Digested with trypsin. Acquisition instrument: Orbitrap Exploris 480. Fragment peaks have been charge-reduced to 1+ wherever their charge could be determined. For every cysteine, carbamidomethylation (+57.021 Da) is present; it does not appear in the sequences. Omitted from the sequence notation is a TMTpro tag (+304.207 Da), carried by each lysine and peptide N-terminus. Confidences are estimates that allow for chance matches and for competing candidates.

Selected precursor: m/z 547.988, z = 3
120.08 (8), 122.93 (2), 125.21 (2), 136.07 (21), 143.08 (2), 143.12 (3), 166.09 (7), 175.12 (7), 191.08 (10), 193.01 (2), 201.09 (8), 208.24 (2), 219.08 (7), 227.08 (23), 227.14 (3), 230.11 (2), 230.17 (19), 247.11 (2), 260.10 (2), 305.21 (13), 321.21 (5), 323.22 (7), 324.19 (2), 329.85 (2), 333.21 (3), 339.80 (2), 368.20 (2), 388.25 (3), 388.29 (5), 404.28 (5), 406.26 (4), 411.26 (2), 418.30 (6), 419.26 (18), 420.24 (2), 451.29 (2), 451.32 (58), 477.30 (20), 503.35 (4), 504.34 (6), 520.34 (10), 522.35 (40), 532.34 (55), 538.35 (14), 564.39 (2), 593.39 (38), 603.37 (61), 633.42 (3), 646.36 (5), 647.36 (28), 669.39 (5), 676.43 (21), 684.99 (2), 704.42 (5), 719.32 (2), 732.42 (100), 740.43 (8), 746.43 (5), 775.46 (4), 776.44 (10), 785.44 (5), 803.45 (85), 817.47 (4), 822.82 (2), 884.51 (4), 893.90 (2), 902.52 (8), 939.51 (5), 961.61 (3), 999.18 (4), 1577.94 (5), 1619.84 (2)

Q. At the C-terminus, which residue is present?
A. K, lysine.

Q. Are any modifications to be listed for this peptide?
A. The answer is yes: oxidation on M7.

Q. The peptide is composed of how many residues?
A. Number of residues: 10.

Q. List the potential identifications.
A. NIAEAVM(ox)AAK 0.99

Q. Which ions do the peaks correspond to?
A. 732.42 b4; 803.45 b5; 603.37 b3; 451.32 y1; 532.34 b2; 522.35 y2; 593.39 y3; 676.43 y4-64; 419.26 b1; 305.21 whole tag; 191.08 int(M(ox)A-28); 740.43 y4; 201.09 int(AE); 902.52 b6; 219.08 int(M(ox)A); 504.34 a2; 785.44 b5-18; 704.42 a4; 884.51 b6-18; 775.46 a5; 143.08 int(AA); 247.11 int(VM(ox))

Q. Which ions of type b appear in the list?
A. b1, b2, b3, b4, b5 and b6.